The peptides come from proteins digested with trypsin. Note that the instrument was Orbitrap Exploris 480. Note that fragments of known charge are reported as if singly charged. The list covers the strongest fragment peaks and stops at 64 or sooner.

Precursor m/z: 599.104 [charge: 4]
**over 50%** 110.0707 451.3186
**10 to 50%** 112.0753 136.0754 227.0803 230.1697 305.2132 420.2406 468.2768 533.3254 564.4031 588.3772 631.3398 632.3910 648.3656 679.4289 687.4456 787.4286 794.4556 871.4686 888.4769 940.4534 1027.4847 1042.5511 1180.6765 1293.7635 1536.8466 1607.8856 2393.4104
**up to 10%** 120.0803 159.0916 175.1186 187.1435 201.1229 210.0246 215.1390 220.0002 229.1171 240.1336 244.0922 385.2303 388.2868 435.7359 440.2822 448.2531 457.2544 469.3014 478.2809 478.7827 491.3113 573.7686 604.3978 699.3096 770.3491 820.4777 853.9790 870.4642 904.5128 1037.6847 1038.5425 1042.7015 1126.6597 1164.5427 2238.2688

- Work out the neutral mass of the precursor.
  2392.387 Da, which is the difference m/z − 1.00728 multiplied by 4.

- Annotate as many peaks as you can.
  451.3186 y1 +K[TMTpro]; 588.3772 y2 +H; 687.4456 y3 +V; 469.3014 b3++ +[TMTpro]-EK[TMTpro]A; 533.3254 b4++ +Q; 1180.6765 b5 +D; 1293.7635 b6 +L; 1536.8466 b8 +QD; 1607.8856 b9 +A; 853.9790 b10++ +V; 648.3656 b12+++ +VH; 478.2809 y6-NH3++; 201.1229 int. DL-CO; 229.1171 int. DL; 244.0922 int. QD; 110.0707 immonium H; 305.2132 whole tag; 478.7827 y6-NH3++ 13C

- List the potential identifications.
  [TMTpro]-EK[TMTpro]AQDLQDAVVHK[TMTpro]
Certainty: almost certain, 99%